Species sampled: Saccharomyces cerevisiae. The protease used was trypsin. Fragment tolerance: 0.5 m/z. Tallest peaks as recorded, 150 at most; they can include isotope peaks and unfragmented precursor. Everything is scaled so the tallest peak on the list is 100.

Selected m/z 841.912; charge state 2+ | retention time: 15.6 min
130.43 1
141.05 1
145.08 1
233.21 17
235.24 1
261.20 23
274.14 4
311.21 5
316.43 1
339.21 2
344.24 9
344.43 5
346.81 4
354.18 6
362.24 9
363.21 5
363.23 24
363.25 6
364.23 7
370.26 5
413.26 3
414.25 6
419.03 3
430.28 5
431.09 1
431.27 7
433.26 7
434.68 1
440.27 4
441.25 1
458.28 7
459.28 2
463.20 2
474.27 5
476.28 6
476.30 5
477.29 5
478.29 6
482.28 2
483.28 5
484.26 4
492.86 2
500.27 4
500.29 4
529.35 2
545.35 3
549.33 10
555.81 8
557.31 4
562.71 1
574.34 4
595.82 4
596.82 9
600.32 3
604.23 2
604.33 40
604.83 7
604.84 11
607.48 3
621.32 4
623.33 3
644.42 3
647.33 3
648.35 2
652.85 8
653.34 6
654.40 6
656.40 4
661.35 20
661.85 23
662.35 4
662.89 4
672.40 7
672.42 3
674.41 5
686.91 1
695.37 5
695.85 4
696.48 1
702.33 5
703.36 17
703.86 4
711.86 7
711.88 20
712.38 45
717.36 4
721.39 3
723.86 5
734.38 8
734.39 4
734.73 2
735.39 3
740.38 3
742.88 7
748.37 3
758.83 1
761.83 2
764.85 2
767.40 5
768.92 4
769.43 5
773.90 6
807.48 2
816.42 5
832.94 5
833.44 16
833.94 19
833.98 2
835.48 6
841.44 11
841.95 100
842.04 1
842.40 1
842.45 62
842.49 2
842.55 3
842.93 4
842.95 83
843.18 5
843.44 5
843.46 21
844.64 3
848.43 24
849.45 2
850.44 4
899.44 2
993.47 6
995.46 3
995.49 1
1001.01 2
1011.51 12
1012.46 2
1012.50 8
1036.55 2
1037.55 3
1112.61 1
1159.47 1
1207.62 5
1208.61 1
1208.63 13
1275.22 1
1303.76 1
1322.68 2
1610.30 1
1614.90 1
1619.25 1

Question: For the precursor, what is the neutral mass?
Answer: 1681.809 Da [(m/z − 1.00728) × 2].

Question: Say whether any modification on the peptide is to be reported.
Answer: No.

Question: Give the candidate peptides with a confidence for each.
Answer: FITNPVYNSFHSEK (firm, 99%)

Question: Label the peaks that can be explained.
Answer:
604.33 y10²⁺
848.43 y7
363.23 y3
261.20 b2
661.35 y11²⁺
711.88 y12²⁺
233.21 a2
1011.51 y8
344.24 b3-H2O
362.24 b3
734.38 y6
555.81 y9²⁺
458.28 b4-H2O
672.40 b6
835.48 b7
993.47 y8-H2O
476.28 b4
1207.62 y10
483.28 y4-NH3
832.94 p-H2O²⁺
500.27 y4
717.36 y6-NH3
644.42 a6
647.33 y5
545.35 a5
1036.55 b9
849.45 y7 isotope
1012.46 y8 isotope
807.48 a7
482.28 y4-H2O
648.35 y5 isotope
1208.61 y10 isotope